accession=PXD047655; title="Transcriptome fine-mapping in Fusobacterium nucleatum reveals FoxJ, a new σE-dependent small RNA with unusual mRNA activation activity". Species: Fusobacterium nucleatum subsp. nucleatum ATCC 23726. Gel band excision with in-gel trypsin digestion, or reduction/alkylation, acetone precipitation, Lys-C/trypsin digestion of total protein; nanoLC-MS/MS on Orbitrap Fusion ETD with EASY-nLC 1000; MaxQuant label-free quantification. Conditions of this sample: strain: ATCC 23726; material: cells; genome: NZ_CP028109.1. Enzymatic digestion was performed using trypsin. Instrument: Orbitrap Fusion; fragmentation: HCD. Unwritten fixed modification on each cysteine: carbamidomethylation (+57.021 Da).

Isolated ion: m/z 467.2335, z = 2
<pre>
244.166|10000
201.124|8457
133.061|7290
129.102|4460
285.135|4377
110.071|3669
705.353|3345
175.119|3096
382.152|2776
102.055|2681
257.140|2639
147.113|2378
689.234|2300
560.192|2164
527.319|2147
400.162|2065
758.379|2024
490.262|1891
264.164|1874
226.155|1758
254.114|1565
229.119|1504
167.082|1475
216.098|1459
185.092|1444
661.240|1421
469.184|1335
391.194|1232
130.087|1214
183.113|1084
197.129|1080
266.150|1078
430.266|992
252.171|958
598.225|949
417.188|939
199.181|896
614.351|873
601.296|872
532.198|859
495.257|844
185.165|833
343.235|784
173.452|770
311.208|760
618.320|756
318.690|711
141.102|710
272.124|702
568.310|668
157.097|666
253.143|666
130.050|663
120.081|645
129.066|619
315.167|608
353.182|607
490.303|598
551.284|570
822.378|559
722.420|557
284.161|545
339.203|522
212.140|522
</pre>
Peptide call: DLSQVTDR
Reliability: fairly confident
Formula: C37H64N12O16; Calculated monoisotopic mass: 932.4563 Da; Mass error: -4.1 ppm; Matched intensity: 20%; Cleavages seen: 5 of 7; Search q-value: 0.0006; Source protein: Lipoprotein-releasing system ATP-binding protein LolD (lolD, Q8RFV0); Measured neutral mass: 932.452 Da
Peak labels:
<pre>
244.166|10000 = ?
201.124|8457 = a(2)+
133.061|7290 = ?
129.102|4460 = ?
285.135|4377 = ?
110.071|3669 = ?
705.353|3345 = y(6)+
175.119|3096 = y(1)+
382.152|2776 = ?
102.055|2681 = ?
257.140|2639 = ?
147.113|2378 = ?
689.234|2300 = ?
560.192|2164 = ?
527.319|2147 = ?
400.162|2065 = ?
758.379|2024 = ?
490.262|1891 = y(4)+
264.164|1874 = ?
226.155|1758 = ?
254.114|1565 = ?
229.119|1504 = b(2)+
167.082|1475 = ?
216.098|1459 = ?
185.092|1444 = ?
661.240|1421 = ?
469.184|1335 = ?
391.194|1232 = y(3)+
130.087|1214 = ?
183.113|1084 = ?
197.129|1080 = ?
266.150|1078 = ?
430.266|992 = ?
252.171|958 = ?
598.225|949 = ?
417.188|939 = ?
199.181|896 = ?
614.351|873 = ?
601.296|872 = y(5)-NH3+
532.198|859 = ?
495.257|844 = ?
185.165|833 = ?
343.235|784 = ?
173.452|770 = ?
311.208|760 = ?
618.320|756 = y(5)+
318.690|711 = ?
141.102|710 = ?
272.124|702 = ?
568.310|668 = ?
157.097|666 = ?
253.143|666 = ?
130.050|663 = ?
120.081|645 = ?
129.066|619 = ?
315.167|608 = ?
353.182|607 = y(6)++
490.303|598 = ?
551.284|570 = ?
822.378|559 = ?
722.420|557 = ?
284.161|545 = ?
339.203|522 = ?
212.140|522 = ?
</pre>